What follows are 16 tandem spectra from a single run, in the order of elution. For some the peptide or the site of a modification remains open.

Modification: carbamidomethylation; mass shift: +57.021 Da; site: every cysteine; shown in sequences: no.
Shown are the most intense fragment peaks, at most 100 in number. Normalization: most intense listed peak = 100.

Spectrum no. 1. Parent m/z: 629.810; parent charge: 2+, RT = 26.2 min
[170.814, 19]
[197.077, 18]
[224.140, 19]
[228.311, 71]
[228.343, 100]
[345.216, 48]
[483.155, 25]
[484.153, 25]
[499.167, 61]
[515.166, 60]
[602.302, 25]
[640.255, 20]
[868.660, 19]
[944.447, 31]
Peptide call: VSQNDINQANR (prob. 0.60)
Neutral mass: 1257.605 Da
Matched peaks: 602.302 [y5], 944.447 [y8]

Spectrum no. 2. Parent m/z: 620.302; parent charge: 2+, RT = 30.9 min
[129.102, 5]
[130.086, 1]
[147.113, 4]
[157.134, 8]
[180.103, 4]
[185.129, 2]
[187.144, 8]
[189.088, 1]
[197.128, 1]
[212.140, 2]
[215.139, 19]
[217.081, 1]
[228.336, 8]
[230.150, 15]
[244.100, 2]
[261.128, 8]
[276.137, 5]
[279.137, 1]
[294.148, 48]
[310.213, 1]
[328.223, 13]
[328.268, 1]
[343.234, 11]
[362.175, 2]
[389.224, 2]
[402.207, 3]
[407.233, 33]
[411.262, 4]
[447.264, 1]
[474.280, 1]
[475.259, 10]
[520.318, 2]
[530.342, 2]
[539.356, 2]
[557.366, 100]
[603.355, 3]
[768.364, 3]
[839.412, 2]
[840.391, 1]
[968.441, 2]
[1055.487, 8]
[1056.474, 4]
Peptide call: AISEATNSYQR (prob. 0.65)
Neutral mass: 1238.589 Da
Matched peaks: 768.364 [y6], 839.412 [y7], 968.441 [y8], 1055.487 [y9], 185.129 [b2], 157.134 [a2]

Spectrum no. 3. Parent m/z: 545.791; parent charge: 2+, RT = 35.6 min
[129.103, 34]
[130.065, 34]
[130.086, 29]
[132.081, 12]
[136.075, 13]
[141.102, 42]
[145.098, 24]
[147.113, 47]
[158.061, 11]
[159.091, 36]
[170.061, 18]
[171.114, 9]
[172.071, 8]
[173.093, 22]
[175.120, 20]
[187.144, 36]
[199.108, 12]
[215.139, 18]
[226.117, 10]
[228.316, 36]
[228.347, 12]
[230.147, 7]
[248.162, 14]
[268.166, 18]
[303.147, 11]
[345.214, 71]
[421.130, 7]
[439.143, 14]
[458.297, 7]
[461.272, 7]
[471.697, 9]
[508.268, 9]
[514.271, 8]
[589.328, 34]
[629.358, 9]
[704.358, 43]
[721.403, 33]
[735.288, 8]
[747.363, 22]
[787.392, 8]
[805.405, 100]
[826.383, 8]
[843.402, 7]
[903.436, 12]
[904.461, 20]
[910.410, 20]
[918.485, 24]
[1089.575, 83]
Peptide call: ATITDGGNTLK (prob. 0.98)
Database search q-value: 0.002 | Neutral mass: 1089.567 Da
Matched peaks: 147.113 [y1], 589.328 [y6], 704.358 [y7], 805.405 [y8], 918.485 [y9], 173.093 [b2], 129.103 [y1-H2O], 130.086 [y1-NH3], 787.392 [y8-H2O], 268.166 [b3-H2O], 145.098 [a2]

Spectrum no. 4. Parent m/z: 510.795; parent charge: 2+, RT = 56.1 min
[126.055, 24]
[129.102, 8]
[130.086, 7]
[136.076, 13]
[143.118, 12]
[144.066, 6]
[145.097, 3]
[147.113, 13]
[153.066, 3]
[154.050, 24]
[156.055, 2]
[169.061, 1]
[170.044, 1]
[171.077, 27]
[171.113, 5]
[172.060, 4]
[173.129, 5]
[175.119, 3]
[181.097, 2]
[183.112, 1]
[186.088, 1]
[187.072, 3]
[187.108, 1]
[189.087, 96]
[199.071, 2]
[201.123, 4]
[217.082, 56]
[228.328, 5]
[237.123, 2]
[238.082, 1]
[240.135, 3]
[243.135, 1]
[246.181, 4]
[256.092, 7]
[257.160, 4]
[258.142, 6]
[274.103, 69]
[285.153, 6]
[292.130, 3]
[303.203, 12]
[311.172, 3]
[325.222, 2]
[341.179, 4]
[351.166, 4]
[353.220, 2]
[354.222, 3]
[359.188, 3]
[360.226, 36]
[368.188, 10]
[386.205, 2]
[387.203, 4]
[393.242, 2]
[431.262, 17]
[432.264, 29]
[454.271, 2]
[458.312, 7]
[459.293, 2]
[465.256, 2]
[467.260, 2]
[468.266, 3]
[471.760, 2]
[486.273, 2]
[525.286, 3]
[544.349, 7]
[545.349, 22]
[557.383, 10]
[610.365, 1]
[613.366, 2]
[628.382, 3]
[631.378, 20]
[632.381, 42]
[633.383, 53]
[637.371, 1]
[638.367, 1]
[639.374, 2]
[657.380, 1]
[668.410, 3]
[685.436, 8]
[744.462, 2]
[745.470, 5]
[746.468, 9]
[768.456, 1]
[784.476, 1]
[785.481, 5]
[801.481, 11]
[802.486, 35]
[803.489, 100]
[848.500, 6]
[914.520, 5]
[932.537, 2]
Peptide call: ATYQVVALR (prob. 0.65)
Neutral mass: 1019.575 Da
Matched peaks: 175.119 [y1], 458.312 [y4], 557.383 [y5], 685.436 [y6], 848.500 [y7], 668.410 [y6-NH3], 145.097 [a2], 136.076 [Imm-Y]

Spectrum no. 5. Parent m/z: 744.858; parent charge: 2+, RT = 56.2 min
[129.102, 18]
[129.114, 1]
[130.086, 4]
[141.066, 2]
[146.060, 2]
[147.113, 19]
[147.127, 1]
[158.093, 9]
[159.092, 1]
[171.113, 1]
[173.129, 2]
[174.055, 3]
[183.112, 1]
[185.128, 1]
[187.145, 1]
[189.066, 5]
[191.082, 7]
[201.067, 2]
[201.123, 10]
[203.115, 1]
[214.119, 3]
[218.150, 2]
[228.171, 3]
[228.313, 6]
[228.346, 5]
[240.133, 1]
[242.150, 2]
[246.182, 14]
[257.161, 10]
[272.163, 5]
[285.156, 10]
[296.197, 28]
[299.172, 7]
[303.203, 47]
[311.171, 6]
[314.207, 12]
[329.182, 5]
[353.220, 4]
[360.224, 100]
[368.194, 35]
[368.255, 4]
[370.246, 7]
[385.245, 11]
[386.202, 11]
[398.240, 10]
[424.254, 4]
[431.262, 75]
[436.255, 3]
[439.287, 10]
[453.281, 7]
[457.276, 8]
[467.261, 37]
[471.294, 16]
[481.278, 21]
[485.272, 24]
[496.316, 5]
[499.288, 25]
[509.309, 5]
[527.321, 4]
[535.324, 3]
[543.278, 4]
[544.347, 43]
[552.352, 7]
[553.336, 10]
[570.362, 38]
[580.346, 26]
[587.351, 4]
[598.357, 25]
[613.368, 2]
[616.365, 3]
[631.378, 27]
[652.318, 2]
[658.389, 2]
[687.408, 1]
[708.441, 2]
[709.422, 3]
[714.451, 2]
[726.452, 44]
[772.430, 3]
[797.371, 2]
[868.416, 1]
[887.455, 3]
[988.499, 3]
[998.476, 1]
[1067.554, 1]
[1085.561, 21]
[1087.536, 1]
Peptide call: none found
Neutral mass: 1487.701 Da

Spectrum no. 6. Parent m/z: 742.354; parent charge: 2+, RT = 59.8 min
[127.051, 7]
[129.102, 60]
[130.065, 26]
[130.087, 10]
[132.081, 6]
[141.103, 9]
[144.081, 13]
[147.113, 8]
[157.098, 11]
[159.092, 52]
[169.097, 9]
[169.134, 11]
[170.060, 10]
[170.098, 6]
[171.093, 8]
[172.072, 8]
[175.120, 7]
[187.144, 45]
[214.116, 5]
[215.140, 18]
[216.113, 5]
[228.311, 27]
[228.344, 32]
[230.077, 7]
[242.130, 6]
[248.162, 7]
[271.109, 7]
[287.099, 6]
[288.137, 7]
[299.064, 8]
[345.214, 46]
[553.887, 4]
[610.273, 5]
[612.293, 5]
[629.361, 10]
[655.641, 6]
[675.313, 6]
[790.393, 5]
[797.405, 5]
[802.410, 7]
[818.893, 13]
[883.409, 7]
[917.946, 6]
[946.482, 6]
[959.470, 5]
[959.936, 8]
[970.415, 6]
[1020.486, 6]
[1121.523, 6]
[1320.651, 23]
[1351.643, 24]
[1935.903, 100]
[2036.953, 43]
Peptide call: unknown
Neutral mass: 1482.693 Da

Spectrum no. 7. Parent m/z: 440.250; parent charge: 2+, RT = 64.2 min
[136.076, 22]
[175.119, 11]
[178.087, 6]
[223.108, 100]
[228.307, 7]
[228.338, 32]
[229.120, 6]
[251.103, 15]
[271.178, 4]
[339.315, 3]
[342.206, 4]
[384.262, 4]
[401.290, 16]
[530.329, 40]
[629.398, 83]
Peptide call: not identified
Neutral mass: 878.485 Da

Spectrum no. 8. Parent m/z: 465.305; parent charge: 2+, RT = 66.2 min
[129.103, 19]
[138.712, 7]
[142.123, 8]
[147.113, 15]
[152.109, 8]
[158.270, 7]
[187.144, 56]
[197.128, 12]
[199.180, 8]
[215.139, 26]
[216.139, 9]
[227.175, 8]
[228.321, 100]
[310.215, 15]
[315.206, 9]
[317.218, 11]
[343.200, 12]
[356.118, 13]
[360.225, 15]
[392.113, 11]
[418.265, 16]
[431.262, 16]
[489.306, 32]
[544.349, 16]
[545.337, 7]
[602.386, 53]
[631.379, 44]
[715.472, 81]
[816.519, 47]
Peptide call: ITIIATGLK (prob. 0.99)
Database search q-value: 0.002 | Neutral mass: 928.595 Da
Matched peaks: 147.113 [y1], 317.218 [y3], 418.265 [y4], 489.306 [y5], 602.386 [y6], 715.472 [y7], 816.519 [y8], 215.139 [b2], 129.103 [y1-H2O], 197.128 [b2-H2O], 310.215 [b3-H2O], 187.144 [a2], 199.180 [int. II-CO], 227.175 [int. II], 343.200 [int. IATG]

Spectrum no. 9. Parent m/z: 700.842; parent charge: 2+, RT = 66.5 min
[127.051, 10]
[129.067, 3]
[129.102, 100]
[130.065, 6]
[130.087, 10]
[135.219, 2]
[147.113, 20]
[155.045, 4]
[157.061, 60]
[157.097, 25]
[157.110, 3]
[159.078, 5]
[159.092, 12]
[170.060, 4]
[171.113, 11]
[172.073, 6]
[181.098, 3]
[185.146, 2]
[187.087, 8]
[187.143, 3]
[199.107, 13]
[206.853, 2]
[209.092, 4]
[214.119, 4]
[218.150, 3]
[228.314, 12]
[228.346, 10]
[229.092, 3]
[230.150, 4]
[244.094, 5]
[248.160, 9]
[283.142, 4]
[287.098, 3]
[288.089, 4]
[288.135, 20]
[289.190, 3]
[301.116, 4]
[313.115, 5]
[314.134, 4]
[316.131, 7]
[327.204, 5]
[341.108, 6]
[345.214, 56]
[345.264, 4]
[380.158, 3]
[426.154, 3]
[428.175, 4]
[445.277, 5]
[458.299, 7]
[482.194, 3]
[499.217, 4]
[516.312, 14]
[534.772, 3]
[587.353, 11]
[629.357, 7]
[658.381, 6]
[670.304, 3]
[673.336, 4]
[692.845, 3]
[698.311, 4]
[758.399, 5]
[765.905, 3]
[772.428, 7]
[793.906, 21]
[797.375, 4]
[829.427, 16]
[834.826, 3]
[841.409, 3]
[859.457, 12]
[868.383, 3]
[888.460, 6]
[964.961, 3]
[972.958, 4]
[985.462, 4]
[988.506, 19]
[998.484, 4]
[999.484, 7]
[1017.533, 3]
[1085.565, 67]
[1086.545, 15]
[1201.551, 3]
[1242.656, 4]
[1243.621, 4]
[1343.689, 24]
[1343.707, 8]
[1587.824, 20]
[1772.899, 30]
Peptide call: no peptide assigned
Neutral mass: 1399.669 Da

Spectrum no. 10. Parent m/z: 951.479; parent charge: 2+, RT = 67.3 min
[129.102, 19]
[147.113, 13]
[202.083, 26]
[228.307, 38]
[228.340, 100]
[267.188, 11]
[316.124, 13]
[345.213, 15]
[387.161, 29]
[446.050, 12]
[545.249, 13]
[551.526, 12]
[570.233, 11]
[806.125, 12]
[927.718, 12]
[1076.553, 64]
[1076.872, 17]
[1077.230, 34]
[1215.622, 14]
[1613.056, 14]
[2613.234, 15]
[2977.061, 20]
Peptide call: unidentified
Neutral mass: 1900.943 Da

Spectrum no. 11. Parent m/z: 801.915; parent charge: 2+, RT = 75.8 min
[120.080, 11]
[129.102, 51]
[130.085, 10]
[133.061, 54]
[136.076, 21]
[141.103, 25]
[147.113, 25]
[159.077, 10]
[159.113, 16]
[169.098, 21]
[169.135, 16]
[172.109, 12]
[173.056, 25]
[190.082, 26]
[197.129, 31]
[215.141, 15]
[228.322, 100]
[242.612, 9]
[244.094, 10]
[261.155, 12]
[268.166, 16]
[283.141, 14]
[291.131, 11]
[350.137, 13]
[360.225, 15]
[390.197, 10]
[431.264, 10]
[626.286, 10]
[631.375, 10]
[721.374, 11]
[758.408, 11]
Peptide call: not identified
Neutral mass: 1601.815 Da

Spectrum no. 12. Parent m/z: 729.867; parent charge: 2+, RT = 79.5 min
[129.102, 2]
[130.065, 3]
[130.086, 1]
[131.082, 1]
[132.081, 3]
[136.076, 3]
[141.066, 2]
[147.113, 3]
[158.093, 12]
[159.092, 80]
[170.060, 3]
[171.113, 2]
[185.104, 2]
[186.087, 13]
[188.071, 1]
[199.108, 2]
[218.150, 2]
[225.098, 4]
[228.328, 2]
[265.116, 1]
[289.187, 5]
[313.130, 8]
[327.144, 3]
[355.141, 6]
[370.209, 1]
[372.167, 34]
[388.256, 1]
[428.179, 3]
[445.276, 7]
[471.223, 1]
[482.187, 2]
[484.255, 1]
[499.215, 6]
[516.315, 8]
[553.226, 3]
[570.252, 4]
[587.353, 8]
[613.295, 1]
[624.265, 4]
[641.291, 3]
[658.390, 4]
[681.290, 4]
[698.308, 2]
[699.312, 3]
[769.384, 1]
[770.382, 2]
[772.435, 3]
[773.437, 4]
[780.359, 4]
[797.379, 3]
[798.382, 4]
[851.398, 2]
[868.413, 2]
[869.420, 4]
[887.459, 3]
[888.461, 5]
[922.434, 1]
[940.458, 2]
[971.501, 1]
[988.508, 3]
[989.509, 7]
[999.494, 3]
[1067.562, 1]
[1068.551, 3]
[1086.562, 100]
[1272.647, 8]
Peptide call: not identified
Neutral mass: 1457.719 Da

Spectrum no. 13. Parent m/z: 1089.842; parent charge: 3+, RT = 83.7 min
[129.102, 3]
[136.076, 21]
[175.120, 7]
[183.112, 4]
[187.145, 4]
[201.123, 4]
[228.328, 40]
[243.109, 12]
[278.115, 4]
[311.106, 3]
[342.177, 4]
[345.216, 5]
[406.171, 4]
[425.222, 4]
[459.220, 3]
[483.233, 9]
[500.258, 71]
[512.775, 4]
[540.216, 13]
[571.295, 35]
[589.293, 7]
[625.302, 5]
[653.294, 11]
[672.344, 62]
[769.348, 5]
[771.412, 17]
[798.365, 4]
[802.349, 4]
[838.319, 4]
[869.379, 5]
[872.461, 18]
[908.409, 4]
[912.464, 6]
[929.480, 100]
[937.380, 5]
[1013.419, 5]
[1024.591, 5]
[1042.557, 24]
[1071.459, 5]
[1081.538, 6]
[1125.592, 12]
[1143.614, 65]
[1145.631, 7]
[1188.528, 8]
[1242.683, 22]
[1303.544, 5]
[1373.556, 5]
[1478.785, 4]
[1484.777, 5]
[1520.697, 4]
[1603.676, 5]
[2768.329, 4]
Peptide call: no peptide assigned
Neutral mass: 3266.504 Da

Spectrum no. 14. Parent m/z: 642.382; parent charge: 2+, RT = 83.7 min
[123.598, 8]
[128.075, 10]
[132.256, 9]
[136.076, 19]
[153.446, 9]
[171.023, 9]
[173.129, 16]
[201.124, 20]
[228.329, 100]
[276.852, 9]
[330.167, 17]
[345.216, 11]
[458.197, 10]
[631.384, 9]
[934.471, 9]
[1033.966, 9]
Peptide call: SLELPLAVVTNK (prob. 0.80)
Neutral mass: 1282.749 Da
Matched peaks: 631.384 [y6], 201.124 [b2], 330.167 [b3], 173.129 [a2]

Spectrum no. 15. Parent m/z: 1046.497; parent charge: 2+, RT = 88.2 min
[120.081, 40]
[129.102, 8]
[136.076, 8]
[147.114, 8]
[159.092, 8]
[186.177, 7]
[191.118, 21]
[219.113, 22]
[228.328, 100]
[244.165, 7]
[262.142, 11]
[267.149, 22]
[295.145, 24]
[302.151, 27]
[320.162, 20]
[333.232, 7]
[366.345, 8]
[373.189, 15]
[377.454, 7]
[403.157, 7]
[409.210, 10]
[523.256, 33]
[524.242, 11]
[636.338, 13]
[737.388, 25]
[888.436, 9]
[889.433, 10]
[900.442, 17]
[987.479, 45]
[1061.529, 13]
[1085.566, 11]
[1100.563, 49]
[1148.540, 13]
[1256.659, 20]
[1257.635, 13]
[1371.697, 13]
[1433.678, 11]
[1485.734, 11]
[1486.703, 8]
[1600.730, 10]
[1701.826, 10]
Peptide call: no confident match
Neutral mass: 2090.979 Da

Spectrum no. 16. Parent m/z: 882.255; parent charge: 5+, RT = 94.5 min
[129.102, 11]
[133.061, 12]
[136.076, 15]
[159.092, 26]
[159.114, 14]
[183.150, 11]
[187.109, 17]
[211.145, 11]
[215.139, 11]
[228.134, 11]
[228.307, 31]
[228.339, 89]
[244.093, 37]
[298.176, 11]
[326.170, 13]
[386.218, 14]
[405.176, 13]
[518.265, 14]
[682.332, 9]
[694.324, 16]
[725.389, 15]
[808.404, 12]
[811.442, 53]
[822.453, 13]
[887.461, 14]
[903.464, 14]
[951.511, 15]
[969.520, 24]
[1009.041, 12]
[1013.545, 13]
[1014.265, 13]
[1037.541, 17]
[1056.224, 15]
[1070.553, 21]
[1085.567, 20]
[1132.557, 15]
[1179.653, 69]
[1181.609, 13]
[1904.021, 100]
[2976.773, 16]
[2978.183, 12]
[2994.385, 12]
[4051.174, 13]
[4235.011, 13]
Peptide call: unidentified
Neutral mass: 4406.239 Da

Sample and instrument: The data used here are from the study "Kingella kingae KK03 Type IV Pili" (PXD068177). Source species: Kingella kingae PYKK081. Experimental condition: strain: KK03; genotype: wild type; material: purified type IV pili; medium: chocolate agar. Digestion: trypsin. MS used: Orbitrap Exploris 480.